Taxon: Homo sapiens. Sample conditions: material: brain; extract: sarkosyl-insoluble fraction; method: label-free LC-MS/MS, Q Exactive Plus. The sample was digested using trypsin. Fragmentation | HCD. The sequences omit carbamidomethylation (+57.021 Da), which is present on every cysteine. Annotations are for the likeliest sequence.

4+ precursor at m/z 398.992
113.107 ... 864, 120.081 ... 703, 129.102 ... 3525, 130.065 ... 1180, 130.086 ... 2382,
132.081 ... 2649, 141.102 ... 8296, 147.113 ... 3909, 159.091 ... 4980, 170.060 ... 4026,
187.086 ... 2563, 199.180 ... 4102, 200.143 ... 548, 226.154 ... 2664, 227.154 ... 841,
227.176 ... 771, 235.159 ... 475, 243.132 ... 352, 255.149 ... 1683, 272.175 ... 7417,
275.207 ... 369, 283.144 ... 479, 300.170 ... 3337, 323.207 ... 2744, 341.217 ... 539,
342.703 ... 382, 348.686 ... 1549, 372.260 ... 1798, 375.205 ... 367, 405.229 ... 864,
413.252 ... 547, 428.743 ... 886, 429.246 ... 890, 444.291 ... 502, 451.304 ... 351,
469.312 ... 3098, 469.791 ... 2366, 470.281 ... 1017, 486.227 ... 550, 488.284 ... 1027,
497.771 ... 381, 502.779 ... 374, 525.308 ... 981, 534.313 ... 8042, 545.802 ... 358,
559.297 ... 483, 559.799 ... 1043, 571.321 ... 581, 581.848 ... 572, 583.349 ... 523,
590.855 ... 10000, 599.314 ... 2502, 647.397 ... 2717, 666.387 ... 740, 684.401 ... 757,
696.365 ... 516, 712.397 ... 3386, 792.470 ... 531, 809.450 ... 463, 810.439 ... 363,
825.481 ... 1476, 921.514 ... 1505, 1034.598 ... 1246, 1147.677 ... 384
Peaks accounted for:
ion	m/z
y1-H2O	129.102
y1-NH3	130.086
y1	147.113
imm. W	159.091
int(II-CO)	199.180
int(PK)	226.154
int(II)	227.176
y4++	235.159
int(IE)	243.132
a2	272.175
y2	275.207
b2	300.170
int(PPK)	323.207
y3	372.260
b3	413.252
y4-H2O	451.304
y4	469.312
y8++	469.791
int(EARE)	486.227
b8-NH3++	497.771
y9-H2O++	525.308
y9++	534.313
y10-H2O++	581.848
y10++	590.855
y11++	647.397
Best hit: LWIIEARELPPKK
Probability: 98%
Chemical formula: C76H125N19O18; Matched intensity: 58%; Cleavages seen: 8 of 12; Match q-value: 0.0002; Protein: Ras/Rap GTPase-activating protein SynGAP (SYNGAP1, Q96PV0); Protein positions: 266-278; Precursor neutral mass: 1591.939 Da